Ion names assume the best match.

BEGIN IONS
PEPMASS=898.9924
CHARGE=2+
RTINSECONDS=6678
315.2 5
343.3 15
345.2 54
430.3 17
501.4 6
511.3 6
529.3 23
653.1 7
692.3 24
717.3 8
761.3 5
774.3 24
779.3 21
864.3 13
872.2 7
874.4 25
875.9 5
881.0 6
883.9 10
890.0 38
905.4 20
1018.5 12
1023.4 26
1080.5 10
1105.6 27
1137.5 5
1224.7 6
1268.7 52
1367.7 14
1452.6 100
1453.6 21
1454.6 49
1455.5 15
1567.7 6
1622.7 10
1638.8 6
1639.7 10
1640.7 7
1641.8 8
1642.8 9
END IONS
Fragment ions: 345.2 [y3], 717.3 [y7], 774.3 [y8], 905.4 [y9], 1018.5 [y10], 1105.6 [y11], 1268.7 [y12], 1367.7 [y13], 1454.6 [y14], 343.3 [b1], 430.3 [b2], 529.3 [b3], 692.3 [b4], 779.3 [b5], 1023.4 [b7], 1080.5 [b8], 1137.5 [b9], 1224.7 [b10], 1452.6 [b12], 1622.7 [b14], 511.3 [b3-H2O], 761.3 [b5-H2O], 874.4 [b6-H2O], 315.2 [a1], 501.4 [a3], 864.3 [a6], 890.0 [precursor-H2O^2], 1453.6 [b12+i], 1455.5 [y14+i]
Best hit: [+229.1629]-ISVYSIMGGSIDGLR (99%)
Molecular formula: C76[13C]4H134N19[15N]O24S; Theoretical neutral mass: 1795.9705 Da; Share of listed intensity explained: 89%; From protein: Protein transport protein Sec31A (Sec31a, Q3UPL0); Order not fixed by the main ion series: I11-D12, G13-L14

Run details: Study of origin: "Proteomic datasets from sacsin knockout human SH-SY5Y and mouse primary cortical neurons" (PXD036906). The sample derives from Mus musculus. Protein cleavage by trypsin. Fragmentation method: CID. MS2 resolution: low (0.5 m/z tolerance).